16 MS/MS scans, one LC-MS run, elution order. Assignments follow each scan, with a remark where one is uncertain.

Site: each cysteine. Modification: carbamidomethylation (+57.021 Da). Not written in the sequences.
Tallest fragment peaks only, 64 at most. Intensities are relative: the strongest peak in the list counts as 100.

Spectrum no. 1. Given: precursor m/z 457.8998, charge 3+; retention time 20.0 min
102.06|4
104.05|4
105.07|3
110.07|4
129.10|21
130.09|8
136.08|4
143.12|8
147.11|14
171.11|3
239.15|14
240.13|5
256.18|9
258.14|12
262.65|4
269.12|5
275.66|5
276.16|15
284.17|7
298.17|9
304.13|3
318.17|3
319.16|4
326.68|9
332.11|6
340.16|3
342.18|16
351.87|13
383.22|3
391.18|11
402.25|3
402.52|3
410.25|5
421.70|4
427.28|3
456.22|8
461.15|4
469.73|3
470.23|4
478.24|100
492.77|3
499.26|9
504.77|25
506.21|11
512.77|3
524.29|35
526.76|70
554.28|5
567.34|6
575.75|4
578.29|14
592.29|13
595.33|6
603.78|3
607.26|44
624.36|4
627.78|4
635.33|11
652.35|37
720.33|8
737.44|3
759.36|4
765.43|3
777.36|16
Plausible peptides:
  VRPGNAGLTDDEK (0.99)
Modified residues: none; Molecular formula: C56H94N18O22; Error: -1.0 ppm; Share of listed intensity explained: 50%; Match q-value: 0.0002; Measured neutral mass: 1370.678 Da
Ions assigned:
mz,ion
102.06,imm. E
129.10,y1-H2O+
130.09,y1-NH3+
143.12,internal-GL-CO
147.11,y1+
171.11,internal-GL
239.15,b2-NH3+
256.18,b2+
258.14,y2-H2O+
262.65,b5++
269.12,internal-PGN
276.16,y2+
298.17,b6++
304.13,y5++
318.17,b7-NH3++
326.68,b7++
332.11,internal-TDD
340.16,internal-PGNA
383.22,b8++
391.18,y3+
410.25,b4+
461.15,internal-TDDE
506.21,y4+
524.29,b5+
567.34,a6+
595.33,b6+
607.26,y5+
624.36,a7+
635.33,b7-NH3+
652.35,b7+
720.33,y6+
759.36,y7-H2O+
777.36,y7+

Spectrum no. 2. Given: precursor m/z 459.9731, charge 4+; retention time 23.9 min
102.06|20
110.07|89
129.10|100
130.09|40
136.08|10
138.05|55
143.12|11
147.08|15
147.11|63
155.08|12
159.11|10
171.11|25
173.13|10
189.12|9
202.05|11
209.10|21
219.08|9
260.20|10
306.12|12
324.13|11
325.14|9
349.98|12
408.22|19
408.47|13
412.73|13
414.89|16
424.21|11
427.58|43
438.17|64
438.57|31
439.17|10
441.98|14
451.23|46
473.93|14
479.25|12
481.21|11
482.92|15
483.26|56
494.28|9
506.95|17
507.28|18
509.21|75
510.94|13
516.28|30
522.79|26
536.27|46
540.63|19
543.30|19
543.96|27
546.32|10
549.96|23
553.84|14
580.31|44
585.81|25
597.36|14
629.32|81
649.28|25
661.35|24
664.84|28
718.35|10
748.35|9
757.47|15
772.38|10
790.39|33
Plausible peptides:
  HAN(+0.98)NAASVHRAAESCIK (0.85)
  HANN(+0.98)AASVHRAAESCIK (0.10)
Modified residues: deamidation on N3; Molecular formula: C74H121N27O26S; Error: -3.5 ppm; Share of listed intensity explained: 43%; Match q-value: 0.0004; Measured neutral mass: 1835.863 Da
Ions assigned, taking the likeliest candidate:
mz,ion
102.06,imm. E
110.07,imm. H
129.10,y1-H2O+
130.09,y1-NH3+
147.11,y1+
209.10,b2+
260.20,y2+
306.12,b3-H2O+
324.13,b3+
325.14,b7-H2O++
438.17,b4+
509.21,b5+
536.27,y9++
585.81,y10++
629.32,y11++
664.84,y12++

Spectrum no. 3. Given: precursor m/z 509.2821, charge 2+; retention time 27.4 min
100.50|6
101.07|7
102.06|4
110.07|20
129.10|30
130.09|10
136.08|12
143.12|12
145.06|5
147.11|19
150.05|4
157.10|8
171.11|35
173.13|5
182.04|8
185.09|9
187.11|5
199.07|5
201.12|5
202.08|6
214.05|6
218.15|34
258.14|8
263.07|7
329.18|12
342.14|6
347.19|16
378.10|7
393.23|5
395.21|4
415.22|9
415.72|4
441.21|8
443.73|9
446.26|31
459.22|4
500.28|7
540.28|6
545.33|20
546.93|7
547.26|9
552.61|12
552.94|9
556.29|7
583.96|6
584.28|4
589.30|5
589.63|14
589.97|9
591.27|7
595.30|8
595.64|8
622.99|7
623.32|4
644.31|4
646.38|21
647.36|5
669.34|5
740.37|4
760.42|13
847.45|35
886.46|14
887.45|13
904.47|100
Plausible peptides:
  IGSNTVVEAK (0.99)
Modified residues: none; Molecular formula: C43H76N12O16; Error: -0.6 ppm; Share of listed intensity explained: 63%; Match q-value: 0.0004; Measured neutral mass: 1016.550 Da
Ions assigned:
mz,ion
102.06,imm. E
129.10,y1-H2O+
130.09,y1-NH3+
143.12,a2+
145.06,internal-GS
147.11,y1+
171.11,b2+
201.12,y2-NH3+
202.08,internal-SN
218.15,y2+
258.14,b3+
329.18,y3-H2O+
347.19,y3+
415.22,y8-H2O++
415.72,y8-NH3++
443.73,y9-H2O++
446.26,y4+
500.28,parent-H2O++
545.33,y5+
646.38,y6+
760.42,y7+
847.45,y8+
886.46,y9-H2O+
887.45,y9-NH3+
904.47,y9+

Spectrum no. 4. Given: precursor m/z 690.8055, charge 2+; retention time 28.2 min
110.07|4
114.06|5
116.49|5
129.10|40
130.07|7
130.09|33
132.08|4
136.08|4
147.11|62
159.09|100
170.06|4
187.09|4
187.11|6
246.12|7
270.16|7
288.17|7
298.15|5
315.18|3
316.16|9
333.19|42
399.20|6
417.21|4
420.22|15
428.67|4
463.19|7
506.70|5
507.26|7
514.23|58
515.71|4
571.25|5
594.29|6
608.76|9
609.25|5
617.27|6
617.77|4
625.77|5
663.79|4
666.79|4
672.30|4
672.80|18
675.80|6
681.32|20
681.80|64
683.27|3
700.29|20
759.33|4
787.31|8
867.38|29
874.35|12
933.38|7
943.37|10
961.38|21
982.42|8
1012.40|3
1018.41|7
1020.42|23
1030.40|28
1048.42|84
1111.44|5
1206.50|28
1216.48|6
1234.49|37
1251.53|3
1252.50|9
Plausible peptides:
  (+43.01)-ARENGESSSSWK (0.80)
Measured neutral mass: 1379.596 Da
Ions assigned:
mz,ion
129.10,y1-H2O+
130.09,y1-NH3+
147.11,y1+
159.09,imm. W
315.18,y2-H2O+
316.16,y2-NH3+
333.19,y2+
420.22,y3+
428.67,b8-H2O++
507.26,y4+
515.71,b10-H2O++
594.29,y5+
608.76,b11-H2O++
609.25,b11-NH3++
617.77,b11++
681.32,y6+
681.80,parent-H2O++
683.27,b6-NH3+
700.29,b6+
867.38,y8+
874.35,b8+
943.37,b9-H2O+
961.38,b9+
1030.40,b10-H2O+
1048.42,b10+
1206.50,a11+
1216.48,b11-H2O+
1234.49,b11+

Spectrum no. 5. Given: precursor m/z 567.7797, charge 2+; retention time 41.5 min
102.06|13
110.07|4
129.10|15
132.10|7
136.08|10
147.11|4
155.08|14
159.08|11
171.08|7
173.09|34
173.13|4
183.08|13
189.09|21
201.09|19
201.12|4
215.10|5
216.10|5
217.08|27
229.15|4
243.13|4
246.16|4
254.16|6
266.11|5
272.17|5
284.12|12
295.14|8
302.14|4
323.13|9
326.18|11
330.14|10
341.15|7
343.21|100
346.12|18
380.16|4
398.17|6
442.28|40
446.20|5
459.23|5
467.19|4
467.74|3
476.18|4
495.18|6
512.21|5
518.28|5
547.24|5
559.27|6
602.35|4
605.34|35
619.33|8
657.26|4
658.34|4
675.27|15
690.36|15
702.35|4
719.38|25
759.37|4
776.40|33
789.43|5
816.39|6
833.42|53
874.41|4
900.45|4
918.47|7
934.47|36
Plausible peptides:
  SEEVATKEEL (0.99)
Modified residues: none; Molecular formula: C47H79N11O21; Error: -0.3 ppm; Share of listed intensity explained: 18%; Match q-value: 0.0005; Measured neutral mass: 1133.545 Da
Ions assigned:
mz,ion
102.06,imm. E
132.10,y1+
189.09,a2+
217.08,b2+
243.13,y2-H2O+
346.12,b3+
518.28,y4+
559.27,parent-NH3++
619.33,y5+
690.36,y6+
789.43,y7+
874.41,b8+
918.47,y8+

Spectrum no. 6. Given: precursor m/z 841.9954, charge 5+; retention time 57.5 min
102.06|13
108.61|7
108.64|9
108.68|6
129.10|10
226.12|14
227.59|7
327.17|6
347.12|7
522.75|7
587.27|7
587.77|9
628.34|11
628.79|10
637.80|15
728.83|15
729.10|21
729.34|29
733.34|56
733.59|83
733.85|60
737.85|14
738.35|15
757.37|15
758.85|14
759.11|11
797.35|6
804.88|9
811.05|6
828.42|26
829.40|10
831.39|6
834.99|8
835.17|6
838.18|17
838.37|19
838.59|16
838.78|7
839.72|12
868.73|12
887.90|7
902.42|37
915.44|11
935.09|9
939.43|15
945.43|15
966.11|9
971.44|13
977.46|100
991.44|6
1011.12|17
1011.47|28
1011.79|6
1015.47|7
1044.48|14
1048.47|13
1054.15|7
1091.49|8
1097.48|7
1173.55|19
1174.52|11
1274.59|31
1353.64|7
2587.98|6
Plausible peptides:
  TDRVGVEASEETPQTSSSSARPGTPSDHQSQEASQFERK isolated at M+2 (0.30)
  TDRVGVEASEETPQTSSSSARPGTPSDHQ(+0.98)SQEASQFERK isolated at M+1 (0.20)
  TDRVGVEASEETPQTSSSSARPGTPSDHQSQEASQ(+0.98)FERK isolated at M+1 (0.20)
  TDRVGVEASEETPQTSSSSARPGTPSDHQSQ(+0.98)EASQFERK isolated at M+1 (0.15)
Measured neutral mass: 4204.941 Da (M+2 peak)
Ions assigned, taking the likeliest candidate:
mz,ion
102.06,imm. E
129.10,y1-H2O+
226.12,internal-PQ
327.17,internal-TPQ
522.75,b10++
587.27,b11++
587.77,b11++ M+1
628.34,b6+
628.79,b12-H2O++
637.80,b12++
729.34,y12-NH3++
737.85,y12++
738.35,y12++ M+1
757.37,b7+
811.05,b24+++
828.42,b8+
838.18,parent-NH3^5
839.72,y23+++
868.73,y24+++
887.90,b17++
902.42,y25+++
915.44,b9+
977.46,y27+++
1011.12,y28+++
1044.48,b10+
1054.15,y29+++
1173.55,b11+
1274.59,b12+
1353.64,b13-H2O+

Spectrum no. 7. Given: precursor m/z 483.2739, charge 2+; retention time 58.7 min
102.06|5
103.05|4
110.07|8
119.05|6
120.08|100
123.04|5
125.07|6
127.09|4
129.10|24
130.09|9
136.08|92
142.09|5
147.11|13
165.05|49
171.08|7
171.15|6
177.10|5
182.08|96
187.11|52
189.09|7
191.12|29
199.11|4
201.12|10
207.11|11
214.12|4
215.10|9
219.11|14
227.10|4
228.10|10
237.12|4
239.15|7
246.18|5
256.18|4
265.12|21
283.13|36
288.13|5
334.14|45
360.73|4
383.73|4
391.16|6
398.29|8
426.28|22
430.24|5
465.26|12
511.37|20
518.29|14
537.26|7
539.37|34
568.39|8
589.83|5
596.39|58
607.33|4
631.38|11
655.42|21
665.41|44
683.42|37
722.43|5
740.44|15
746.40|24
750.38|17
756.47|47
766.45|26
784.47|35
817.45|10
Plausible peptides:
  VRAVIGSTY (0.99)
Modified residues: none; Molecular formula: C43H72N12O13; Error: -1.0 ppm; Share of listed intensity explained: 52%; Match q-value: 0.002; Measured neutral mass: 964.533 Da
Ions assigned:
mz,ion
136.08,imm. Y
171.08,internal-ST-H2O
182.08,y1+
189.09,internal-ST
239.15,b2-NH3+
256.18,b2+
265.12,y2-H2O+
283.13,y2+
383.73,b8-H2O++
398.29,a4+
426.28,b4+
511.37,a5+
539.37,b5+
568.39,a6+
596.39,b6+
655.42,a7+
665.41,b7-H2O+
683.42,b7+
756.47,a8+
766.45,b8-H2O+
784.47,b8+

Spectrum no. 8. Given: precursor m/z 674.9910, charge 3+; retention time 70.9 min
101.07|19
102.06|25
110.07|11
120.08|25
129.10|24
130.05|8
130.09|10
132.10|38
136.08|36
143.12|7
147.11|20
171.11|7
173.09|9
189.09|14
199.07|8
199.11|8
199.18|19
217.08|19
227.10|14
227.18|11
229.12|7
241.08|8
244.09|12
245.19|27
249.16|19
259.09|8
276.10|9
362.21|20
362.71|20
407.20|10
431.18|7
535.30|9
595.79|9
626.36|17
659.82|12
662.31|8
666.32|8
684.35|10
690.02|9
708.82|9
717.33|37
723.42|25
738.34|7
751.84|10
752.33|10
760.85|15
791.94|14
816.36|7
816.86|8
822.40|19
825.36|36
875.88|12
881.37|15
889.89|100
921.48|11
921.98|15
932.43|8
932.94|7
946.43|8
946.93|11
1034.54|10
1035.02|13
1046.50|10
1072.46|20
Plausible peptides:
  YSRKPNVGCQQDSEELL (0.99)
Modified residues: only the fixed ones; Molecular formula: C84H135N25O31S; Error: +1.7 ppm; Share of listed intensity explained: 46%; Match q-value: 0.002; Measured neutral mass: 2021.951 Da
Ions assigned:
mz,ion
101.07,imm. Q
102.06,imm. E
132.10,y1+
136.08,imm. Y
227.18,y2-H2O+
245.19,y2+
407.20,b3+
535.30,b4+
595.79,b10++
659.82,b11++
708.82,b12-NH3++
717.33,b12++
751.84,b13-H2O++
752.33,b13-NH3++
760.85,b13++
816.36,y7-NH3+
816.86,b14-NH3++
825.36,b14++
881.37,b15-NH3++
889.89,b15++
946.43,b16++
946.93,b16++ M+1

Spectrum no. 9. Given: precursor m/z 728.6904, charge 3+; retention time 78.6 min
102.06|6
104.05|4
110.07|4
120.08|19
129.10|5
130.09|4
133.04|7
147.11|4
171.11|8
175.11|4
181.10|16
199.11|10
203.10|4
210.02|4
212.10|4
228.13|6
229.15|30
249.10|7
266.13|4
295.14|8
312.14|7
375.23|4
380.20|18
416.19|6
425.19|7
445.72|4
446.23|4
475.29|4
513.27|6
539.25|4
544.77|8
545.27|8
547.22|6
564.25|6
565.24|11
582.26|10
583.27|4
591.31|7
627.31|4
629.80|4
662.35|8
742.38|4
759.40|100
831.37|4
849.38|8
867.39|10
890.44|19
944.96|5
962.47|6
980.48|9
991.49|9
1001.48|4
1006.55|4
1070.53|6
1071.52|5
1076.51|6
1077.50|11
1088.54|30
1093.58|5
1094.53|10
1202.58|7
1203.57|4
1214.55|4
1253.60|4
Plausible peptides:
  KISSASDCIN(+0.98)SMVEGSELKK (0.35)
  KISSASDCINSMVEGSELKK isolated at M+1 (0.20)
Measured neutral mass: 2183.049 Da
Ions assigned, taking the likeliest candidate:
mz,ion
102.06,imm. E
104.05,imm. M
129.10,y1-H2O+
130.09,y1-NH3+
133.04,imm. C(cam)
147.11,y1+
416.19,b8-H2O++
425.19,b8++
539.25,b10++
545.27,y10-H2O++
831.37,b8-H2O+
849.38,b8+
962.47,b9+
1077.50,b10+

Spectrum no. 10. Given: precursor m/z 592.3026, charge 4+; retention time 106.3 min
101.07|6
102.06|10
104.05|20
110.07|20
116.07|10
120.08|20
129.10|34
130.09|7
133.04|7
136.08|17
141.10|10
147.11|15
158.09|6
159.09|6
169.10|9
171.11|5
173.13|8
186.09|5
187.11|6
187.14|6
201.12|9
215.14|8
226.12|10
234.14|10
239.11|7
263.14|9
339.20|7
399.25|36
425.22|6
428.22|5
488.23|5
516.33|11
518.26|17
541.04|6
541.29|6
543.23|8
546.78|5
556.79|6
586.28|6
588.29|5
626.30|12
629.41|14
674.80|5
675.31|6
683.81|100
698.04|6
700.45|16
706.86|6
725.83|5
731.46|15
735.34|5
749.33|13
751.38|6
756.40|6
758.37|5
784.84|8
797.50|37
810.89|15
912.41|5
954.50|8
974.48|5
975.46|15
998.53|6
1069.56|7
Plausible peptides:
  RLQAGHGEWTDDMAPALGRVGK isolated at M+1 (0.90)
Modified residues: none; Molecular formula: C101H161N33O31S; Share of listed intensity explained: 61%; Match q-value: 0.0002; Measured neutral mass: 2365.181 Da (M+1 peak)
Ions assigned:
mz,ion
101.07,imm. Q
102.06,imm. E
104.05,imm. M
110.07,imm. H
129.10,y1-H2O+
130.09,y1-NH3+
141.10,internal-AP-CO
147.11,y1+
159.09,imm. W
169.10,internal-AP
171.11,internal-LG
187.11,y2-NH3+
339.20,internal-PALG
399.25,y8++
425.22,b8++
516.33,y5+
518.26,b9++
626.30,b11++
629.41,y6+
674.80,b12-H2O++
675.31,b12-NH3++
683.81,b12++
700.45,y7+
749.33,b13++
784.84,b14++
797.50,y8+
975.46,y19-H2O++

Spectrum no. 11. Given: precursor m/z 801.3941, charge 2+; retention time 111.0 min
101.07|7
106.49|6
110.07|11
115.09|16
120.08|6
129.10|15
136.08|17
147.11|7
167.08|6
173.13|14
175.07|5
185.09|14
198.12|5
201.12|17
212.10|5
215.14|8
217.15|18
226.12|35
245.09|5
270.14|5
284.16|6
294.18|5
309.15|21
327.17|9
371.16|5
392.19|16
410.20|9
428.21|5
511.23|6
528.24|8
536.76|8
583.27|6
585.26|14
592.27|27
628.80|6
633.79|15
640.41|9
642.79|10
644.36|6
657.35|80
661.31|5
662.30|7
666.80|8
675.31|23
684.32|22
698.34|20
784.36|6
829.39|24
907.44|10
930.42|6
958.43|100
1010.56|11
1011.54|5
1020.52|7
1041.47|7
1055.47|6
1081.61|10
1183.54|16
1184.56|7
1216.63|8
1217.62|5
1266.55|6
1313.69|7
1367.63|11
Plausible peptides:
  SSSSVHLMEPQTTVV (0.99)
Modified residues: none; Molecular formula: C67H112N18O25S; Error: -1.9 ppm; Share of listed intensity explained: 44%; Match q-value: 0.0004; Measured neutral mass: 1600.774 Da
Ions assigned:
mz,ion
101.07,imm. Q
110.07,imm. H
175.07,b2+
217.15,y2+
309.15,internal-PQT-H2O
327.17,internal-PQT
428.21,internal-PQTT
511.23,internal-HLME
528.24,b10++
583.27,b11-H2O++
585.26,b6+
592.27,b11++
633.79,b12-H2O++
642.79,b12++
644.36,y6+
684.32,b13-H2O++
698.34,b7+
829.39,b8+
958.43,b9+
1055.47,b10+
1183.54,b11+
1367.63,b13-H2O+

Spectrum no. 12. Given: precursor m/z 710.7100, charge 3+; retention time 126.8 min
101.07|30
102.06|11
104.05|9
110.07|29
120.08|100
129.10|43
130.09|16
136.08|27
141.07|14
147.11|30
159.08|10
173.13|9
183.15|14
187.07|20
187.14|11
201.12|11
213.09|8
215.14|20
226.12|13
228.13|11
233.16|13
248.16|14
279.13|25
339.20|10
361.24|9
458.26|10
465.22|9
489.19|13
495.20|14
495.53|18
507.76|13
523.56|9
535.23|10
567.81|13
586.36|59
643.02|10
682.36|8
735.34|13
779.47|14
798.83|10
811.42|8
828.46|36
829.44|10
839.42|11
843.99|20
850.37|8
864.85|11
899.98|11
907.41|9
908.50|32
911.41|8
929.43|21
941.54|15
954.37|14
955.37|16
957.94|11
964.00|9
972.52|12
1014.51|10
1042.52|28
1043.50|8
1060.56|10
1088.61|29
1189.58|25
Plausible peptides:
  ADQEEVRTIFINQPQLTK (0.99)
Modified residues: none; Molecular formula: C93H152N26O31; Error: -1.6 ppm; Share of listed intensity explained: 56%; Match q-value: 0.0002; Measured neutral mass: 2129.108 Da
Ions assigned:
mz,ion
101.07,imm. Q
102.06,imm. E
120.08,imm. F
129.10,y1-H2O+
130.09,y1-NH3+
147.11,y1+
159.08,a2+
187.07,b2+
187.14,internal-TI-CO
215.14,internal-TI
226.12,internal-QP
228.13,internal-IN
248.16,y2+
339.20,internal-PQL
361.24,y3+
465.22,b8++
586.36,y5+
828.46,y7+
899.98,y15-NH3++
908.50,y15++
929.43,b8+
941.54,y8+
1042.52,b9+
1088.61,y9+
1189.58,b10+

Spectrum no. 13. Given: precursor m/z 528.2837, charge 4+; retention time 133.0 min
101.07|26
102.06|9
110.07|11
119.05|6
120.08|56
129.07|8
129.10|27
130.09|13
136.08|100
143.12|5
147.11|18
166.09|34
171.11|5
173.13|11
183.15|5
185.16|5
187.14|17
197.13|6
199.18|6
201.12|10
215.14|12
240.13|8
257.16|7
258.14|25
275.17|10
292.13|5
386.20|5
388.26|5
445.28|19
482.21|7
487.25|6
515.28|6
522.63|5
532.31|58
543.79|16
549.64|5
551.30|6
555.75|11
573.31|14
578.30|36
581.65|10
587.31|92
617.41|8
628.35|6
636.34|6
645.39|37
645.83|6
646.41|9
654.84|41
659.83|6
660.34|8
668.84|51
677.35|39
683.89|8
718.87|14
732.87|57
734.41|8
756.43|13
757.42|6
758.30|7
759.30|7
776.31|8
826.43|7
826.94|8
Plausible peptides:
  EARMRLESLSYQLSGLQK isolated at M+1 (0.99)
Modified residues: none; Molecular formula: C90H153N27O29S; Share of listed intensity explained: 63%; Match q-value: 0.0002; Measured neutral mass: 2109.106 Da (M+1 peak)
Ions assigned:
mz,ion
101.07,imm. Q
102.06,a1+
129.10,y1-H2O+
130.09,y1-NH3+
136.08,imm. Y
143.12,internal-GL-CO
147.11,y1+
171.11,internal-GL
173.13,internal-SL-CO
201.12,internal-SL
257.16,y2-H2O+
258.14,y2-NH3+
275.17,y2+
292.13,internal-YQ
386.20,internal-QLSG
388.26,y3+
445.28,y4+
487.25,b8++
515.28,y5-NH3+
532.31,y5+
543.79,b9++
578.30,b10-H2O++
587.31,b10++
645.39,y6+
659.83,b11-H2O++
660.34,b11-H2O++ M+1
668.84,b11++
732.87,b12++
756.43,y7-NH3+
757.42,b6+

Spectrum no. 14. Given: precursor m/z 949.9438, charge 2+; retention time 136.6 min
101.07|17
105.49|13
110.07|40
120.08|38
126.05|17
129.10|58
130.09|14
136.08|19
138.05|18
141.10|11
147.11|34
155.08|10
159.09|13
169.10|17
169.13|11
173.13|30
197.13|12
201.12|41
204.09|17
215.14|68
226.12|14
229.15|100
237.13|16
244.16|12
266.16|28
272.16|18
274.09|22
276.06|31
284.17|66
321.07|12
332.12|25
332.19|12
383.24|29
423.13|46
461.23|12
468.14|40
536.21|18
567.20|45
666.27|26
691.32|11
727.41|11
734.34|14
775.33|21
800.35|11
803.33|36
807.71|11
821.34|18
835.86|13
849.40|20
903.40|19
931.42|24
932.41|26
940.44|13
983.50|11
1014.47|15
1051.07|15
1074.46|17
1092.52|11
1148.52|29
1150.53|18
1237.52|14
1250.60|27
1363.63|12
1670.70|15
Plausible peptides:
  DCFIIYQGHHGDVGAPI (0.35)
Measured neutral mass: 1897.873 Da
Ions assigned:
mz,ion
101.07,imm. Q
110.07,imm. H
120.08,imm. F
136.08,imm. Y
226.12,internal-GAP
229.15,y2+
276.06,b2+
423.13,b3+
536.21,b4+
800.35,b14++
835.86,b15++
940.44,b7+
1250.60,y12+

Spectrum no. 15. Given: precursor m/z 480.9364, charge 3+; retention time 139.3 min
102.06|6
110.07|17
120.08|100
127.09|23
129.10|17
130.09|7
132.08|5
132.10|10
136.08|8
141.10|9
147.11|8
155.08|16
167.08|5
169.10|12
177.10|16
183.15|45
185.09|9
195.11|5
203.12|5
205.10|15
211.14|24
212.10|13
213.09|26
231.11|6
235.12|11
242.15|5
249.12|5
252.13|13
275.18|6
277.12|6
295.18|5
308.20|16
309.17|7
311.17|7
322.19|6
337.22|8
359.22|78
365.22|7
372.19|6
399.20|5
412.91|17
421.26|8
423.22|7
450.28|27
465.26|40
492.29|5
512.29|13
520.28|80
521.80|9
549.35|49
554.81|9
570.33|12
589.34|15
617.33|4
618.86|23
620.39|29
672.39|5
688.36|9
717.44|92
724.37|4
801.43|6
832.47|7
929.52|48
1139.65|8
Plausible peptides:
  FGPPLPDPAVFRK (0.99)
Modified residues: none; Molecular formula: C70H105N17O16; Error: -3.6 ppm; Share of listed intensity explained: 82%; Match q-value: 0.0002; Measured neutral mass: 1439.787 Da
Ions assigned:
mz,ion
120.08,imm. F
127.09,internal-GP-CO
129.10,y1-H2O+
130.09,y1-NH3+
141.10,internal-PA-CO
147.11,y1+
155.08,internal-GP
169.10,internal-PA
177.10,a2+
183.15,internal-PL-CO
185.09,internal-PD-CO
195.11,internal-PP
205.10,b2+
211.14,internal-PL
213.09,internal-PD
252.13,internal-GPP
275.18,y4++
308.20,internal-PPL
359.22,y6++
365.22,internal-GPPL
399.20,b4+
412.91,y11+++
423.22,internal-PLPD
450.28,y3+
465.26,y8++
512.29,b5+
520.28,internal-PPLPD
521.80,y9++
549.35,y4+
570.33,y10++
617.33,internal-PPLPDP
618.86,y11++
620.39,y5+
717.44,y6+
724.37,b7+
832.47,y7+
929.52,y8+
1139.65,y10+

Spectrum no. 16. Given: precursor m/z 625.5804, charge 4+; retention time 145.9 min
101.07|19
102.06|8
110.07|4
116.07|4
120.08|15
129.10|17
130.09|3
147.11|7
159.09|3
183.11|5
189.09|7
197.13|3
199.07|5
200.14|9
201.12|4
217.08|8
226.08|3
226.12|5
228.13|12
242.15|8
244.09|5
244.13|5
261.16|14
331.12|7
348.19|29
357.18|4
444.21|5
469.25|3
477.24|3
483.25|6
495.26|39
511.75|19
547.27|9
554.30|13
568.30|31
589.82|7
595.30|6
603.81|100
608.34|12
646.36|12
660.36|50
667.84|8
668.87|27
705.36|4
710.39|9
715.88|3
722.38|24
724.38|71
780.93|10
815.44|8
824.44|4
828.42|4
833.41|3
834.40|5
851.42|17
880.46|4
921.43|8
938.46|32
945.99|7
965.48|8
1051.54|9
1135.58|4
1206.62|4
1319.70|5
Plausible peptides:
  INEDTRVHGLALQISENLFSNK isolated at M+1 (0.99)
Modified residues: none; Molecular formula: C108H176N32O36; Share of listed intensity explained: 87%; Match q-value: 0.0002; Measured neutral mass: 2498.292 Da (M+1 peak)
Ions assigned:
mz,ion
101.07,imm. Q
102.06,imm. E
110.07,imm. H
120.08,imm. F
129.10,y1-H2O+
130.09,y1-NH3+
147.11,y1+
183.11,internal-IS-H2O
189.09,internal-DT-CO
199.07,internal-DT-H2O
200.14,a2+
201.12,internal-IS
217.08,internal-DT
226.08,internal-NE-H2O
228.13,b2+
242.15,internal-LQ
244.09,internal-NE
244.13,y2-NH3+
261.16,y2+
331.12,internal-SEN
348.19,y3+
357.18,b3+
444.21,internal-ISEN
477.24,y4-H2O+
483.25,b8++
495.26,y4+
511.75,b9++
568.30,b10++
595.30,b11-NH3++
603.81,b11++
608.34,y5+
660.36,b12++
705.36,y6-NH3+
715.88,b13-NH3++
722.38,y6+
724.38,b13++
780.93,b14++
815.44,b15-H2O++
824.44,b15++
828.42,b7+
833.41,y7-H2O+
834.40,y7-NH3+
851.42,y7+
880.46,b16-NH3++
921.43,y8-NH3+
938.46,y8+
945.99,b17++
965.48,b8+
1051.54,y9+
1135.58,b10+
1206.62,b11+
1319.70,b12+

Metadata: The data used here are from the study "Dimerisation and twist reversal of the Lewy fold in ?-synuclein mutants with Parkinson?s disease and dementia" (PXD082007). Material from Homo sapiens was analysed. Sarkosyl-insoluble pellets dissolved in hexafluoroisopropanol, dried, reduced/alkylated in urea, digested with Lys-C then trypsin, desalted on C18/Poros R3 stage tips; label-free LC-MS/MS on Q Exactive Plus Orbitrap. The sample: material: brain; extract: sarkosyl-insoluble fraction; method: label-free LC-MS/MS, Q Exactive Plus. For digestion, trypsin was used. Fragment ions were generated by HCD.